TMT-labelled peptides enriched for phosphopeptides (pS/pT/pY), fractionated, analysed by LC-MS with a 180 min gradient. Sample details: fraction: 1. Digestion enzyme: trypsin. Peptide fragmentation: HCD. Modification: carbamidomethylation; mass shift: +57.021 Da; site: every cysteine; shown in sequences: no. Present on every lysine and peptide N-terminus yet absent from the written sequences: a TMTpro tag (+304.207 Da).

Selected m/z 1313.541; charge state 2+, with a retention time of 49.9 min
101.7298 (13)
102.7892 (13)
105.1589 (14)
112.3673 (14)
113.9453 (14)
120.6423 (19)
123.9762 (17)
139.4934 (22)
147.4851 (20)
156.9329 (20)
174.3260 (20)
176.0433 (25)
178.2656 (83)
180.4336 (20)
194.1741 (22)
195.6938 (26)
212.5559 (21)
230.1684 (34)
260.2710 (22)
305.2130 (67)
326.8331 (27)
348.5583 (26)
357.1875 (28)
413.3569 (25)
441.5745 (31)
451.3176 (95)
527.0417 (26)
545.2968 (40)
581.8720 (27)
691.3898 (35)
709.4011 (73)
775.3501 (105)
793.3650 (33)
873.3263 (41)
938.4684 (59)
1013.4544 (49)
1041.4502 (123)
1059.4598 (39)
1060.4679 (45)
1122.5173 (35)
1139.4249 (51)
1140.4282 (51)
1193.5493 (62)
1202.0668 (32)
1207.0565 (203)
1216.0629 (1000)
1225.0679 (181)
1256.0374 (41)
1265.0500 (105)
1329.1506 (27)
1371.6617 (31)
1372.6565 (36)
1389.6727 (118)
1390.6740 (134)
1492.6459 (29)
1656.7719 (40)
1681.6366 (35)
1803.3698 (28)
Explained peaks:
ion	m/z
y(10)-H3PO4 isotope	1390.67
b(7)-H3PO4	1041.45
y(10)-H3PO4	1389.67
b(5)-H3PO4	775.35
y(1)	451.32
y(3)	709.40
cleaved tag	305.21
y(8)-H3PO4	1193.55
y(5)	938.47
b(7) isotope	1140.43
b(7)	1139.42
b(5)	873.33
b(3)-H3PO4	545.30
y(7)-H3PO4	1122.52
y(3)-H2O	691.39
Plausible peptides:
  GNS[+79.9663]DDEHPVAS[+79.9663]DNDEEK	95%
Mods: phosphorylation on S3 and phosphorylation on S11
Calculated monoisotopic mass: 2625.0766 Da
Intensity explained: 30%
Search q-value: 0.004
Neutral mass: 2625.067 Da
Order not fixed by the main ion series: G1-D5, E6-H7, P8-D12, N13-D14